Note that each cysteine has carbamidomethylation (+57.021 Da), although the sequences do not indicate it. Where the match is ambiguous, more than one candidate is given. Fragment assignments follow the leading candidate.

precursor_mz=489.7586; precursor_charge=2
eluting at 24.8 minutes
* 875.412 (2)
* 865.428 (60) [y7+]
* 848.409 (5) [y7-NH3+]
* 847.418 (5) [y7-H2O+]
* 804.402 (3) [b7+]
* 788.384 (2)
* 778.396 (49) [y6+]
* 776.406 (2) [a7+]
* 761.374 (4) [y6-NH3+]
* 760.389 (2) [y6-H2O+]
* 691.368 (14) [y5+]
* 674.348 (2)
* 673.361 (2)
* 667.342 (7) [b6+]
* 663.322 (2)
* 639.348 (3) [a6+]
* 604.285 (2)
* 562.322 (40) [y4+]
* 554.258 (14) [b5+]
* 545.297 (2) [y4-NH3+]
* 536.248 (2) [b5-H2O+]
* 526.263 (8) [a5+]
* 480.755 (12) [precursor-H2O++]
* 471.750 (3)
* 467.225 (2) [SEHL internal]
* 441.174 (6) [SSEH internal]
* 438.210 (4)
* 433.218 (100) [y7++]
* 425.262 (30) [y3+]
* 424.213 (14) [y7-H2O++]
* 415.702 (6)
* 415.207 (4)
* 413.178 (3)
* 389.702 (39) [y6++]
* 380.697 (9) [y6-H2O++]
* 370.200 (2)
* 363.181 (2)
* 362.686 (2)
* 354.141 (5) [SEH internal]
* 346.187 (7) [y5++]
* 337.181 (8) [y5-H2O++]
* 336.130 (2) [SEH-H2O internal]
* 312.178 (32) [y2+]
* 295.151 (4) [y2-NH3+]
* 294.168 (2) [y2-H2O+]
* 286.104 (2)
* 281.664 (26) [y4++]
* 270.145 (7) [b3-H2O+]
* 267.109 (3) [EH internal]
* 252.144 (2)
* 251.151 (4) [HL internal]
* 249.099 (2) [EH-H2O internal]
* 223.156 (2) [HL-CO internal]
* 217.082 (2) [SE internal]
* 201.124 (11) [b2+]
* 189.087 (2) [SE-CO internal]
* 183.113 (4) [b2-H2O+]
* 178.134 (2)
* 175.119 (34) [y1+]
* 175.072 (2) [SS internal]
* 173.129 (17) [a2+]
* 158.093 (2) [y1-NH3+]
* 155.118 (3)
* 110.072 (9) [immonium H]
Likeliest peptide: ISSEHLHR [99%]
PTMs: none; Calculated monoisotopic mass: 977.5043 Da; Intensity explained: 93%; Backbone bonds with an ion: 7 of 7; Protein match: Fibronectin type 3 and ankyrin repeat domains protein 1 (FANK1, Q8TC84); Protein's organism: Homo sapiens

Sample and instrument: The material is from Homo sapiens. Ions fragmented via HCD.